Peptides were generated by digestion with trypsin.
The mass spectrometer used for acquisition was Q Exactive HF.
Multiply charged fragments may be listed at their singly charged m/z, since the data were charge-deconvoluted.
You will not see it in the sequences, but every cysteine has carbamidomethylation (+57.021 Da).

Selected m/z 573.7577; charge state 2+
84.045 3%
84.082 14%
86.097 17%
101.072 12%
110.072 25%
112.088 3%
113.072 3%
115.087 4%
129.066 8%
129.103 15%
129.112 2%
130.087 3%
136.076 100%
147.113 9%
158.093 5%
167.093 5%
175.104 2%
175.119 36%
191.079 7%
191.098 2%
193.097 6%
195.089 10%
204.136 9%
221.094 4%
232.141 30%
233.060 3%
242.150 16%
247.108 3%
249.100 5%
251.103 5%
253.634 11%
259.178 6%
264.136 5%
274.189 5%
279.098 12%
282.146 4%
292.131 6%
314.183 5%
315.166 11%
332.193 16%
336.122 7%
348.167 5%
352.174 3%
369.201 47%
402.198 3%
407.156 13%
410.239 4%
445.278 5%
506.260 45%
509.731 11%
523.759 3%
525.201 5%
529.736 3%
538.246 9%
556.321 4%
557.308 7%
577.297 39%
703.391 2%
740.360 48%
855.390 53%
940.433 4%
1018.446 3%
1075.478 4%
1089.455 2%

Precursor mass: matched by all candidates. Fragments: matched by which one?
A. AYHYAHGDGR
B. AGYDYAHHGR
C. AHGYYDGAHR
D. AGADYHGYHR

Option B.

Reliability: 99%
Ion assignments:
136.08,immonium Y
855.39,y7+
740.36,y6+
369.20,y3+
506.26,y4+
577.30,y5+
175.12,y1+
232.14,y2+
110.07,immonium H
407.16,b4+
101.07,a2+
279.10,internal-YD
509.73,y8++
195.09,internal-HG
538.25,y9++
129.07,b2+
336.12,internal-GYD
292.13,b3+
193.10,internal-GY-CO
158.09,y1-NH3+
167.09,internal-HG-CO
264.14,a3+
251.10,internal-YD-CO
1075.48,y9+
221.09,internal-GY
1018.45,y8+
352.17,y3-NH3+
112.09,immonium R-NH3
129.11,immonium R